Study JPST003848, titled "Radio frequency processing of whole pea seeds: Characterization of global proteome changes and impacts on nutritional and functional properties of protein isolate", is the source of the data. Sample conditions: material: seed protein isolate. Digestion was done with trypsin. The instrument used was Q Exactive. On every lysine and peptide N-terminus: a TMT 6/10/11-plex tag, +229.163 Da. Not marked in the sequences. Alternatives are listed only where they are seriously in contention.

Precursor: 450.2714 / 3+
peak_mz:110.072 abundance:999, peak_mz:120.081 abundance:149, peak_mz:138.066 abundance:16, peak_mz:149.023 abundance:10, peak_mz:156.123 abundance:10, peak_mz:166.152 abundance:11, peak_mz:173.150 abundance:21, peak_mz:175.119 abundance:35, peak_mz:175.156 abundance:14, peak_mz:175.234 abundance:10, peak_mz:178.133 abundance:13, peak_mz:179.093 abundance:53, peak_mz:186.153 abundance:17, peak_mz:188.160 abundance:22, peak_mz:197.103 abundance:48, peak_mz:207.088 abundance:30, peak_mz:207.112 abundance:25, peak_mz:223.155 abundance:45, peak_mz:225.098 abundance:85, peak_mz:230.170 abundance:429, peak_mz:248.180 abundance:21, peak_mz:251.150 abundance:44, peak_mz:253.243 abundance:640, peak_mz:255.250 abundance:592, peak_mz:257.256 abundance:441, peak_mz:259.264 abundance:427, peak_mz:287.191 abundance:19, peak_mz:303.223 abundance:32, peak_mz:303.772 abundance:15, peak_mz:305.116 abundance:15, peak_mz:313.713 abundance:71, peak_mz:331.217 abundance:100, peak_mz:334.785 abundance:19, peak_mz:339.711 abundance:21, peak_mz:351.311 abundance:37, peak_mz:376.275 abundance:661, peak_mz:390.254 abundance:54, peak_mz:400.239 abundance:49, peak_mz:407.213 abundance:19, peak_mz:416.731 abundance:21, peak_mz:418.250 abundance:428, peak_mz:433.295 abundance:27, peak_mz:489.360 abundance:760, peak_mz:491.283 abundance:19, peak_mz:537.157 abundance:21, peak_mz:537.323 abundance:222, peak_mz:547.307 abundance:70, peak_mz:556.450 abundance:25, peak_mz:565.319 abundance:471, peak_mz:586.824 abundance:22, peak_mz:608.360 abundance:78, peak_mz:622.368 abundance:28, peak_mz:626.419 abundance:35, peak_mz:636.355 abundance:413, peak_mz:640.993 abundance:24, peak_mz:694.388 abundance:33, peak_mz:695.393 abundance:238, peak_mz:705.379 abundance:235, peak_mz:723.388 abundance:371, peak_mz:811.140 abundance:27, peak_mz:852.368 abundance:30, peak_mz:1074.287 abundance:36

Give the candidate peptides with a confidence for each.
TSFASHLK [near certain, 99%]

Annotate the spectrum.
110.072  imm(H)
120.081  imm(F)
197.103  int(SH-CO)
207.088  int(SH-H2O)
223.155  int(HL-CO)
225.098  int(SH)
230.170  cleaved tag
251.150  int(HL)
303.223  a1
313.713  y3++
331.217  b1
376.275  y1
390.254  a2
400.239  b2-H2O
418.250  b2
489.360  y2
537.323  a3
547.307  b3-H2O
565.319  b3
608.360  a4
626.419  y3
636.355  b4
695.393  a5
705.379  b5-H2O
723.388  b5